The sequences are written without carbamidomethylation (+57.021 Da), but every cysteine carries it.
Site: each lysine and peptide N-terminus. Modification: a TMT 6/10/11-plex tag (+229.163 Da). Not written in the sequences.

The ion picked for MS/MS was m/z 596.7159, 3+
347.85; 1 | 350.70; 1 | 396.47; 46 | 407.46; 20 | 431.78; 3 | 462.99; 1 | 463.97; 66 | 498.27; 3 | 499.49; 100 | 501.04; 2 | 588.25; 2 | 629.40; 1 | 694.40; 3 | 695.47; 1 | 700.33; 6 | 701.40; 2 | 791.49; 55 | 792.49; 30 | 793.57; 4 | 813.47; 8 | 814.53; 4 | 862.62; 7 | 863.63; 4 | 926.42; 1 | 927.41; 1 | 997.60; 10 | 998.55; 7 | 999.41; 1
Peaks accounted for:
498.27: y4
791.49: y7 +PPV
396.47: y7++
862.62: y8 +A
431.78: y8++
700.33: b6
813.47: b7 +L
407.46: b7++
463.97: b8++ +L
997.60: b9 +A
499.49: b9++
701.40: b6 isotope
792.49: y7 isotope
814.53: b7 isotope
863.63: y8 isotope
998.55: b9 isotope
Sequences that fit:
#1 SLAAGALLAPPVPILR | confident
Modifications: only the fixed ones
Formula: C81[13C]4H147N20[15N]O20
Precursor mass error: +1.3 ppm
Share of listed intensity explained: 95%
Bond coverage: 5 of 15
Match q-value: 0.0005
Protein match: Coatomer subunit alpha (CopA) (PAPYR_4014, A0ABQ8UL54)
Position in protein: 870-885
Organism: Paratrimastix pyriformis
Termini: one end was not made by the enzyme
Order not fixed by the main ion series: S1-A6, P10-V12, P13-R16

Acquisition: The sample originates from Paratrimastix pyriformis. Sample conditions: material: cells; tmt channels: differential centrifugation subcellular fractions (LOPIT). Digestion enzyme: trypsin. Run on Orbitrap Fusion, fragmented with CID. Expect fragment mass errors of up to 0.5 m/z.